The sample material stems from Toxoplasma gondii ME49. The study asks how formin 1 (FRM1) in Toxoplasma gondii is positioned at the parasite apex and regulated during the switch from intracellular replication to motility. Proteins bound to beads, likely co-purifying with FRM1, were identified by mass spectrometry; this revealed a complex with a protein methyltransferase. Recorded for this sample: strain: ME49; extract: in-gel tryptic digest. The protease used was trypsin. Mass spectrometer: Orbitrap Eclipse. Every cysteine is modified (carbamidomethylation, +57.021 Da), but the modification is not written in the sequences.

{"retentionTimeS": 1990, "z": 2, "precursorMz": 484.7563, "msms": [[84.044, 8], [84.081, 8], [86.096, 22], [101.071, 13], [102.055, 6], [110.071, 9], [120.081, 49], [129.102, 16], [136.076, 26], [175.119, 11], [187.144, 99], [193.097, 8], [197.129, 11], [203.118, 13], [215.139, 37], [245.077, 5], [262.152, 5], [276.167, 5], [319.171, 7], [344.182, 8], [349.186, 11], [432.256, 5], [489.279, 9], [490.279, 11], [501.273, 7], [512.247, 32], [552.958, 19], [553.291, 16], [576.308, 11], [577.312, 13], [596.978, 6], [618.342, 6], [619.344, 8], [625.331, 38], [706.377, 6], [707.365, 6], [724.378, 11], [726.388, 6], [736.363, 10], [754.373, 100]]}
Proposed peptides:
1. TLEIYSSR (prob. 0.99)
Theoretical neutral mass: 967.4975 Da
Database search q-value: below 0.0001
Taxon: Toxoplasma gondii
Matched peaks:
* 175.119 = y1
* 262.152 = y2
* 349.186 = y3
* 512.247 = y4
* 625.331 = y5
* 754.373 = y6
* 215.139 = b2
* 344.182 = b3
* 707.365 = b6
* 736.363 = y6-H2O
* 197.129 = b2-H2O
* 187.144 = a2
* 84.044 = imm E-H2O
* 86.096 = imm L/I
* 102.055 = imm E
* 136.076 = imm Y
Likely also present: EDFSGLSGR, charge 2, m/z 484.23; its peaks: b2 245.077, y3 319.171, y4 432.256, y5 489.279, y6 576.308